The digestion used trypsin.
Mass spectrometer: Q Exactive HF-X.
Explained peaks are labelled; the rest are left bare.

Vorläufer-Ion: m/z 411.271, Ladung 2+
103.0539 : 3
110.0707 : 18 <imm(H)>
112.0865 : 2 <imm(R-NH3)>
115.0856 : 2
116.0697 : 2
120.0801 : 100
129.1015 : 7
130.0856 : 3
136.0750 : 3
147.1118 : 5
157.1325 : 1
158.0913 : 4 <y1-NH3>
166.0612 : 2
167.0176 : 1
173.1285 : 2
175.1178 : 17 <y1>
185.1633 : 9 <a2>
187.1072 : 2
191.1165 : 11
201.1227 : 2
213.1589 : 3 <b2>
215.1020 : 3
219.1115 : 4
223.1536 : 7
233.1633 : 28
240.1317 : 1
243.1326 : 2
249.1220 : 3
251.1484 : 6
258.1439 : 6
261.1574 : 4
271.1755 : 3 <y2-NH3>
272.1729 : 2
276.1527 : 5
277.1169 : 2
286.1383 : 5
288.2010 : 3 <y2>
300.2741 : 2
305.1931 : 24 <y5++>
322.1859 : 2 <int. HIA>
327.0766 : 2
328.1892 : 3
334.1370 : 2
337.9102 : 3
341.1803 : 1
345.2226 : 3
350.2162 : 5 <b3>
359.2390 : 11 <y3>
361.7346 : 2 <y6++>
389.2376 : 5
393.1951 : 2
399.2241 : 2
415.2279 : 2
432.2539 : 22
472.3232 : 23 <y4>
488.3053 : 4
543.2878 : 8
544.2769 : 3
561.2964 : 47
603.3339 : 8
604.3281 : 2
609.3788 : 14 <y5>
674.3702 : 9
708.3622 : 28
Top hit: VLHIALR (0.98)
Modified residues: none | Explained intensity: 27% | Backbone bonds with an ion: 6 of 6 | Cleavage: one end was not made by the enzyme